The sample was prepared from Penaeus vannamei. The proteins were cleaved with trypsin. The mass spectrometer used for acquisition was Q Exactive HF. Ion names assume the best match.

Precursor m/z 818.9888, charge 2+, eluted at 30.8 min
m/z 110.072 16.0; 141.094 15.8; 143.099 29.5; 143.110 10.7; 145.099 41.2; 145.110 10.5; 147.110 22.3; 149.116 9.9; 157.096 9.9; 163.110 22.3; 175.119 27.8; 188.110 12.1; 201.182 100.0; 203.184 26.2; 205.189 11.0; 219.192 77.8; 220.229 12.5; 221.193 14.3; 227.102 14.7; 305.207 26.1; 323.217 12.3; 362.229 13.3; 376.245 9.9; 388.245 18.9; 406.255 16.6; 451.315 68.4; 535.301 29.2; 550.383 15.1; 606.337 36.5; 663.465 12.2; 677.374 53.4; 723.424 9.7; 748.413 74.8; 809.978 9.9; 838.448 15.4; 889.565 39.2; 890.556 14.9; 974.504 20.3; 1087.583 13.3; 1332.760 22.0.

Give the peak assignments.
748.413 [b5] | 451.315 [y1] | 677.374 [b4] | 889.565 [y5] | 606.337 [b3] | 535.301 [b2] | 974.504 [b7] | 406.255 [b1] | 550.383 [y2] | 1087.583 [b8] | 663.465 [y3] | 809.978 [p-H2O²⁺]

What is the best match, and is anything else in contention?
[+304.2054]-TEAAAPEIVK[+304.2054] (prob. 99%)

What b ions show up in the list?
b1, b2, b3, b4, b5, b7 and b8.

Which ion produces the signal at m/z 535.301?
m/z 535.301 represents b2, namely the first 2 residues (TE), charge 1+.

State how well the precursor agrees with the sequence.
By calculation the m/z is 818.9901, which means an error of -1.6 ppm.

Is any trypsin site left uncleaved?
The peptide contains none.